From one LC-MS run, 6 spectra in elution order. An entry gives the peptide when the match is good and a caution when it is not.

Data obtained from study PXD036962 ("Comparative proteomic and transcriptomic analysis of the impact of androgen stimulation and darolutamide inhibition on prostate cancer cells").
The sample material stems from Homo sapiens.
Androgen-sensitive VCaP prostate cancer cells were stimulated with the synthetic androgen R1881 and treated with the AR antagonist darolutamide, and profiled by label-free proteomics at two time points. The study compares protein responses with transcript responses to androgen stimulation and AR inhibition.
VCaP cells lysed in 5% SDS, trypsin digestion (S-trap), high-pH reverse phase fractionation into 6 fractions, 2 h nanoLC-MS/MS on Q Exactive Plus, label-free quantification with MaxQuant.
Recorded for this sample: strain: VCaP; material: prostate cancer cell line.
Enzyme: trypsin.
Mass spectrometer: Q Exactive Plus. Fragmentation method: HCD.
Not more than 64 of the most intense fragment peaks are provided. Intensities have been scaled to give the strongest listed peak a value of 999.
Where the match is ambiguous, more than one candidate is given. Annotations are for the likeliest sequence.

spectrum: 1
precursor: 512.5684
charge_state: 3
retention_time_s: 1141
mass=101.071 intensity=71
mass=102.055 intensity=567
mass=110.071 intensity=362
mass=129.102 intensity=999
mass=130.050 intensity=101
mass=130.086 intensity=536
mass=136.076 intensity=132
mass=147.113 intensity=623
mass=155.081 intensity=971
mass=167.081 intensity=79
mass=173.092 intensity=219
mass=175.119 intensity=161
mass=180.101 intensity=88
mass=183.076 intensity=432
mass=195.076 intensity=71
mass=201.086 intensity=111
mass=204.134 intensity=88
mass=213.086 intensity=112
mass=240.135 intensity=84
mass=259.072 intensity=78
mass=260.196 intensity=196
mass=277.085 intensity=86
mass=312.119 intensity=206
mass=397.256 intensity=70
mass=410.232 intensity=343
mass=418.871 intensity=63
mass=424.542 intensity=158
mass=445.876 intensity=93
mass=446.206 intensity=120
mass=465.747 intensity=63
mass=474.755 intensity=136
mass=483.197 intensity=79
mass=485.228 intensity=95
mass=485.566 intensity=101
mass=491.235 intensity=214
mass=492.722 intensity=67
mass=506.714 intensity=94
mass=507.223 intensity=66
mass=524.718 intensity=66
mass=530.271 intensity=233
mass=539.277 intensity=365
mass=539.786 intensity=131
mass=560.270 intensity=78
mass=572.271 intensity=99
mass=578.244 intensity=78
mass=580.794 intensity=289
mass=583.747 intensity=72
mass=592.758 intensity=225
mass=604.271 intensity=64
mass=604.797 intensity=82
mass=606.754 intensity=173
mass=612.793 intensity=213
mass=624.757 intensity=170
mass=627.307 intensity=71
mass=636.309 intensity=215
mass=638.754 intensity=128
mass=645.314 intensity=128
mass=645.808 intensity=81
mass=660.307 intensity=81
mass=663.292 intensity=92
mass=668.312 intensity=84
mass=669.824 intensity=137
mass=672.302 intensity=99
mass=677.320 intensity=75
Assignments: 147.113 [y(1)+ +K], 260.196 [y(2)+ +I], 397.256 [y(3)+ +H], 410.232 [y(6)++ +HRE], 474.755 [y(7)++ +E], 539.277 [y(8)++ +E], 612.793 [y(9)++ +M[+15.9949]], 668.312 [y(10)++ +E[-18.0106]], 445.876 [y(10)+++], 201.086 [b(2)+ +EA], 312.119 [b(3)+ +E[-18.0106]], 638.754 [b(10)++], 129.102 [y(1)-H2O+], 130.086 [y(1)-NH3+], 465.747 [y(7)-H2O++], 530.271 [y(8)-H2O++], 580.794 [y(9)-CH4SO++], 636.309 [y(10)-CH4SO++], 183.076 [b(2)-H2O+], 102.055 [a(1)+], 173.092 [a(2)+], 491.235 [precursor-CH4SO+++], 259.072 [int(E[-18.0106]M[+15.9949])], 277.085 [int(M[+15.9949]E)], 560.270 [int(HREH)], 110.071 [imm(H)], 446.206 [y(10)+++ isotope]
Best hit: EAE[-18.0106]M[+15.9949]EEHREHIK
Posterior probability: 80%
Competing matches: E[-18.0106]AEM[+15.9949]EEHREHIK, 5%; anything else, 15%
These differ only in where the modification sits.

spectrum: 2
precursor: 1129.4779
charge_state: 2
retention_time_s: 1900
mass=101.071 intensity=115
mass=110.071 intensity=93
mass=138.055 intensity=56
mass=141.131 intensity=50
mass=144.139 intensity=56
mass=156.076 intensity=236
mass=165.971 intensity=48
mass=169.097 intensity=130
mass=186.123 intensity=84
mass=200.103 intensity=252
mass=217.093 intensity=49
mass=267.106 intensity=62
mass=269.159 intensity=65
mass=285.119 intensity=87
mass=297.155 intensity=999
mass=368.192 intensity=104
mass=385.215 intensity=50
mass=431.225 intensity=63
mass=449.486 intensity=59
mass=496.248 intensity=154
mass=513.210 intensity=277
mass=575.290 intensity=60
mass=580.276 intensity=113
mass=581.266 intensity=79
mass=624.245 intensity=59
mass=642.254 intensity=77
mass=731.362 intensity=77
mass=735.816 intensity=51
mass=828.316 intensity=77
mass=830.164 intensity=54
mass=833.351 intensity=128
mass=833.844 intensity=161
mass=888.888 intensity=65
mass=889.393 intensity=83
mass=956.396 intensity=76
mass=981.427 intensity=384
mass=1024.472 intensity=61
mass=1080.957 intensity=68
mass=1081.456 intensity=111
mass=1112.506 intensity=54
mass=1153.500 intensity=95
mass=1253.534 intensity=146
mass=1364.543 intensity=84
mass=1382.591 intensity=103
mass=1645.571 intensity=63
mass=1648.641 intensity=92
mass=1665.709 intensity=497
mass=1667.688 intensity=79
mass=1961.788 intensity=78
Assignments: 956.396 [y(8)+], 889.393 [b(9)+]
Best hit: ADSMEAKGVEEPGGDEYTDEK as its M+1 isotope
Posterior probability: 55%
Competing matches: anything else, 45%

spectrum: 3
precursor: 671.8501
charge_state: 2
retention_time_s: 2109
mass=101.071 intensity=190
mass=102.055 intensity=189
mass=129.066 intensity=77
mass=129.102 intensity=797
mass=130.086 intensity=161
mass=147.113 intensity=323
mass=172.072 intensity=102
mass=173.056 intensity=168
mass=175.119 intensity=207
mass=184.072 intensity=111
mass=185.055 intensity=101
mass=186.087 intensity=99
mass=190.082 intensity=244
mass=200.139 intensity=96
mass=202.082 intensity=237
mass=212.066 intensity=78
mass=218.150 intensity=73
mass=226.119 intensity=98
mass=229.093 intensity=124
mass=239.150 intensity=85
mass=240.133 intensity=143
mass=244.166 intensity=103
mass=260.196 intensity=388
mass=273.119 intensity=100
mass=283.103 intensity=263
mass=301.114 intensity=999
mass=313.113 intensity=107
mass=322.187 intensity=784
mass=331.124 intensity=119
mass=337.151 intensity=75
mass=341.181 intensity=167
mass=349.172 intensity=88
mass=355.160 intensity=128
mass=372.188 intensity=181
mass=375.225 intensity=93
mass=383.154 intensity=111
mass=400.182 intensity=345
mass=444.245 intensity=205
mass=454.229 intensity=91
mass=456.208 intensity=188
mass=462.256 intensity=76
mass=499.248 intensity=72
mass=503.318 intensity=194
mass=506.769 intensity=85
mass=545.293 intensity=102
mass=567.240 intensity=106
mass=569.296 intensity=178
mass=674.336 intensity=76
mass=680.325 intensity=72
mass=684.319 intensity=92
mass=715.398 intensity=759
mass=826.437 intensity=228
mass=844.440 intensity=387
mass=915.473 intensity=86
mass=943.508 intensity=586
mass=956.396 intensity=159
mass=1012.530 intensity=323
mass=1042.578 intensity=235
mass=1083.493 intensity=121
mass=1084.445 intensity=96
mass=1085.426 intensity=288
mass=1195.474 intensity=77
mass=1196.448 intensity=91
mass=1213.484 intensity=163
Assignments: 147.113 [y(1)+ +K], 260.196 [y(2)+ +L], 375.225 [y(3)+ +D], 503.318 [y(4)+ +K], 715.398 [y(6)+ +PD], 844.440 [y(7)+ +E], 943.508 [y(8)+ +V], 1042.578 [y(9)+ +V], 173.056 [b(2)+ +N[+0.9840]G], 301.114 [b(3)+ +Q], 400.182 [b(4)+ +V], 499.248 [b(5)+ +V], 1083.493 [b(10)+], 129.102 [y(1)-H2O+], 130.086 [y(1)-NH3+], 826.437 [y(7)-H2O+], 283.103 [b(3)-H2O+], 383.154 [b(4)-NH3+], 273.119 [a(3)+], 372.188 [a(4)+], 186.087 [int(GQ)], 341.181 [int(PDK)], 456.208 [int(PDKD)], 569.296 [int(PDKDL)], 101.071 [imm(Q)], 102.055 [imm(E)]
Best hit: N[+0.9840]GQVVEPDKDLK
Posterior probability: 95%
Competing matches: none in contention

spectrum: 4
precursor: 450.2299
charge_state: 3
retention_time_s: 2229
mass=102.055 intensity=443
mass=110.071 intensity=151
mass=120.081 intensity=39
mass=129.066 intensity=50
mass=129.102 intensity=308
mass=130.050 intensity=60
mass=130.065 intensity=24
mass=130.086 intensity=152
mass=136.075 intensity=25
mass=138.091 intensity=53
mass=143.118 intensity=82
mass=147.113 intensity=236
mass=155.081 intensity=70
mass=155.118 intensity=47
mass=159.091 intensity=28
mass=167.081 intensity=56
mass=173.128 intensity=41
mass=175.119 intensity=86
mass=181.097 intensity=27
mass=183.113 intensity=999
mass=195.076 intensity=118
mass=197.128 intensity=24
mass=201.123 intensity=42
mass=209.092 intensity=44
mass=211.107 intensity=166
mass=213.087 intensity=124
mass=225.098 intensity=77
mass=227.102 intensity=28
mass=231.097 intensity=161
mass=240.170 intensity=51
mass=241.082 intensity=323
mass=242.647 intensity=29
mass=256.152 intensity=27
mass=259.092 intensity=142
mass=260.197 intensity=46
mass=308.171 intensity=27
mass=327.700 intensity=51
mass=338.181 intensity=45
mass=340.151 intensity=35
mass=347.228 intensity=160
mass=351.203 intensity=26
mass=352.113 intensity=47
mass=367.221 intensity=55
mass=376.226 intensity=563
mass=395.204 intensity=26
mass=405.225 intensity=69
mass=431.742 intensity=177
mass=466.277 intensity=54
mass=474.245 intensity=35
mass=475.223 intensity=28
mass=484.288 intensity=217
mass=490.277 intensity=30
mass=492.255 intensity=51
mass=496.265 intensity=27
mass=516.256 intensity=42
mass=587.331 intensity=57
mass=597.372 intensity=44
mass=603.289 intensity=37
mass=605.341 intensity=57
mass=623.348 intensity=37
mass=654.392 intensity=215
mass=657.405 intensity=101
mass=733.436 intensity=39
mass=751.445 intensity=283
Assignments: 147.113 [y(1)+ +K], 260.197 [y(2)+ +L], 347.228 [y(3)+ +S], 484.288 [y(4)+ +H], 242.647 [y(4)++], 597.372 [y(5)+ +I], 654.392 [y(6)+ +G], 327.700 [y(6)++], 751.445 [y(7)+ +P], 376.226 [y(7)++], 431.742 [y(8)++ +E[-18.0106]], 496.265 [y(9)++ +E], 129.102 [y(1)-H2O+], 130.086 [y(1)-NH3+], 466.277 [y(4)-H2O+], 733.436 [y(7)-H2O+], 367.221 [y(7)-H2O++], 211.107 [b(2)-H2O+], 340.151 [b(3)-H2O+], 102.055 [a(1)+], 201.123 [a(2)+], 155.081 [int(PG)], 181.097 [int(E[-18.0106]P-CO)], 209.092 [int(E[-18.0106]P)], 213.087 [int(EE[-18.0106]-CO)], 225.098 [int(HS)], 231.097 [int(EE-CO)], 241.082 [int(EE[-18.0106])], 259.092 [int(EE)], 308.171 [int(GIH)], 338.181 [int(IHS)], 395.204 [int(GIHS)], 405.225 [int(PGIH)], 492.255 [int(PGIHS)], 605.341 [int(PGIHSL)], 110.071 [imm(H)]
Best hit: EVEEE[-18.0106]PGIHSLK
Posterior probability: 80%
Competing matches: EVEE[-18.0106]EPGIHSLK, 10%
These differ only in where the modification sits.

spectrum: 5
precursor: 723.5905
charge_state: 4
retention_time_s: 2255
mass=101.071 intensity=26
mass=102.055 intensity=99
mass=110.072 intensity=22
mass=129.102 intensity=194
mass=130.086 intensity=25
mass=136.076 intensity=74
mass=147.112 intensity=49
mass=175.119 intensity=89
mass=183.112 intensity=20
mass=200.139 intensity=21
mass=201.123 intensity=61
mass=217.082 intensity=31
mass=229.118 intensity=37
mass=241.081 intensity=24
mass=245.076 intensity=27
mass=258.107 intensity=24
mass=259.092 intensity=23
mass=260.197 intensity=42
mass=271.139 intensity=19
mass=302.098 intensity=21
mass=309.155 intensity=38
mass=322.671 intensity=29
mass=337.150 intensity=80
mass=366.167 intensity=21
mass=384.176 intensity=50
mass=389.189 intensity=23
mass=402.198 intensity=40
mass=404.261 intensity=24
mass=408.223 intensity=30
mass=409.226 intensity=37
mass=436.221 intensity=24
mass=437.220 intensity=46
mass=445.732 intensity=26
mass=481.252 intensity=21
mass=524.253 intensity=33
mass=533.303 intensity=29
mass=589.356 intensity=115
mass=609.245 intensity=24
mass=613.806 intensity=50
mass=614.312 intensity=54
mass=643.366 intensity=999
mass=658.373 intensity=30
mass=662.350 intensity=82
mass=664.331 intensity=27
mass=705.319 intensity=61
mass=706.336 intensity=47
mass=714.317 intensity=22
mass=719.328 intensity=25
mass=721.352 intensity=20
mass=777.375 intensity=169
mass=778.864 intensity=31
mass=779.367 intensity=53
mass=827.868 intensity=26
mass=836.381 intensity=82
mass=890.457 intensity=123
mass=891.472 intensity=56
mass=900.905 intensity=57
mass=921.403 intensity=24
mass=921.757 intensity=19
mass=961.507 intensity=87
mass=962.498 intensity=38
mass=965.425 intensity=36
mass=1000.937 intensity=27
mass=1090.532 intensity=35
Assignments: 175.119 [y(1)+ +R], 404.261 [y(3)+ +TK], 533.303 [y(4)+ +E], 662.350 [y(5)+ +E], 777.375 [y(6)+ +D], 389.189 [y(6)++], 890.457 [y(7)+ +L], 445.732 [y(7)++], 961.507 [y(8)+ +A], 481.252 [y(8)++], 1090.532 [y(9)+ +E], 921.403 [y(25)+++], 200.139 [b(2)+ +KA], 402.198 [b(4)+ +SN[+0.9840]], 613.806 [b(12)++], 664.331 [b(13)++ +T], 721.352 [b(14)++ +N], 778.864 [b(15)++ +D], 836.381 [b(16)++ +D], 900.905 [b(17)++ +E], 965.425 [b(18)++ +E], 1000.937 [b(19)++ +A], 705.319 [b(20)+++ +L], 322.671 [y(5)-H2O++], 437.220 [y(7)-NH3++], 183.112 [b(2)-NH3+], 827.868 [b(16)-NH3++], 102.055 [imm(E)], 614.312 [b(12)++ isotope], 779.367 [b(15)++ isotope]
Best hit: KASN[+0.9840]GNARPETVTNDDEEALDEETKR as its M+1 isotope
Posterior probability: 85%
Competing matches: anything else, 15%

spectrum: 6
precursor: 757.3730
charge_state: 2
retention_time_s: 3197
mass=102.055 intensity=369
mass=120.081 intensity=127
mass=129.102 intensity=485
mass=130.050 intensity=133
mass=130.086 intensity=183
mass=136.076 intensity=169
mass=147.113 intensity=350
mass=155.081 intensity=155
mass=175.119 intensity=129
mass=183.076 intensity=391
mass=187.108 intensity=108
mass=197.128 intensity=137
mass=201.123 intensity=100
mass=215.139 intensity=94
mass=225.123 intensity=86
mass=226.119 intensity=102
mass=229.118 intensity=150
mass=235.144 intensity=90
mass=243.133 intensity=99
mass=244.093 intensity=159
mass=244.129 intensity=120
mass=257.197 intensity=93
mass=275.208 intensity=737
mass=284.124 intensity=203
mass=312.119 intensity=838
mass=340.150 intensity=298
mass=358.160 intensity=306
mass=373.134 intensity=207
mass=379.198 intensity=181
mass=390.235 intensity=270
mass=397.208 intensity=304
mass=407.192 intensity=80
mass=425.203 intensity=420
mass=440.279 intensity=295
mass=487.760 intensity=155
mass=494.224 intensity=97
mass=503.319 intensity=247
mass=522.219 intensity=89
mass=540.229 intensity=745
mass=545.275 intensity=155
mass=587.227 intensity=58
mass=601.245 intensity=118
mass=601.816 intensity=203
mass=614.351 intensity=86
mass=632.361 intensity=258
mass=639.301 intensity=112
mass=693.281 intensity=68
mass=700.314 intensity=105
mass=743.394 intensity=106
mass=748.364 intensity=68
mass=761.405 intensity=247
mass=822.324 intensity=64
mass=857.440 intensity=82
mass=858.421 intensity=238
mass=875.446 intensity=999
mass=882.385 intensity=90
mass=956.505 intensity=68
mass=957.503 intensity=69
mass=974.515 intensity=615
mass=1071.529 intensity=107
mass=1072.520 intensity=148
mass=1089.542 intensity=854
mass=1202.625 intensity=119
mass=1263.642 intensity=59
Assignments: 147.113 [y(1)+ +K], 275.208 [y(2)+ +K], 390.235 [y(3)+ +D], 503.319 [y(4)+ +L], 632.361 [y(5)+ +E], 761.405 [y(6)+ +E], 875.446 [y(7)+ +N], 974.515 [y(8)+ +V], 487.760 [y(8)++], 1089.542 [y(9)+ +D], 545.275 [y(9)++], 1202.625 [y(10)+ +L], 601.816 [y(10)++], 183.076 [b(2)+ +E[-18.0106]A], 312.119 [b(3)+ +E], 425.203 [b(4)+ +L], 540.229 [b(5)+ +D], 639.301 [b(6)+ +V], 882.385 [b(8)+ +NE], 129.102 [y(1)-H2O+], 130.086 [y(1)-NH3+], 257.197 [y(2)-H2O+], 614.351 [y(5)-H2O+], 743.394 [y(6)-H2O+], 857.440 [y(7)-H2O+], 858.421 [y(7)-NH3+], 956.505 [y(8)-H2O+], 1071.529 [y(9)-H2O+], 1072.520 [y(9)-NH3+], 407.192 [b(4)-H2O+], 522.219 [b(5)-H2O+], 155.081 [a(2)+], 284.124 [a(3)+], 397.208 [a(4)+], 748.364 [precursor-H2O++], 201.123 [int(LD-CO)], 215.139 [int(EL-CO)], 225.123 [int(EL-H2O)], 229.118 [int(LD)], 243.133 [int(EL)], 244.093 [int(NE)], 244.129 [int(DK)], 340.150 [int(ELD-H2O)], 358.160 [int(ELD)], 373.134 [int(NEE)], 102.055 [imm(E)], 957.503 [y(8)-H2O+ isotope]
Best hit: E[-18.0106]AELDVNEELDKK
Posterior probability: 50%
Competing matches: EAE[-18.0106]LDVNEELDKK, 40%
These differ only in where the modification sits.